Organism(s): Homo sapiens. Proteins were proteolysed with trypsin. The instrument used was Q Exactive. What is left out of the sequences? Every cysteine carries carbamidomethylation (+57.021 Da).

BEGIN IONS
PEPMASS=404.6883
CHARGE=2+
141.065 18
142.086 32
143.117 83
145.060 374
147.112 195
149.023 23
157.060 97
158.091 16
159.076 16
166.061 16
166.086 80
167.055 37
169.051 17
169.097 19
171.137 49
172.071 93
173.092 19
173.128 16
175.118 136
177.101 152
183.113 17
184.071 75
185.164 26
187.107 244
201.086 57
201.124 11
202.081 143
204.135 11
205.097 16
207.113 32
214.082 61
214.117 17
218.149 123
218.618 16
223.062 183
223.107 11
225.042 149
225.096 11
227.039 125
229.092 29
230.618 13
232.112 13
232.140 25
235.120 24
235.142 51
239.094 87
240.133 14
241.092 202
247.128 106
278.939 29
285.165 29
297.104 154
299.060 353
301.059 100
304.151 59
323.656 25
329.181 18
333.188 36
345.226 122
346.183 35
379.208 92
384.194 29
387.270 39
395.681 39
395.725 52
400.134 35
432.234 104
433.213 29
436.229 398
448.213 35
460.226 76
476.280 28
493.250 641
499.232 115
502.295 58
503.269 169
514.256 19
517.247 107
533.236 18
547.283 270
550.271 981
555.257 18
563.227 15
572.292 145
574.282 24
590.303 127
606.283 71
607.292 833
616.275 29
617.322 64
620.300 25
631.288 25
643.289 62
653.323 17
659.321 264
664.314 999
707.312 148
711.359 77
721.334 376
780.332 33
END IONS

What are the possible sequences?
1) GSGNFGGGR	confident, 98%

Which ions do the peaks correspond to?
b2+ 145.060, y1-NH3+ 158.091, int. GGG 172.071, y1+ 175.118, b3-H2O+ 184.071, b3+ 202.081, y2+ 232.140, y5++ 247.128, y6++ 304.151, y4+ 346.183, precursor-H2O++ 395.681, y5+ 493.250, y6+ 607.292, y7+ 664.314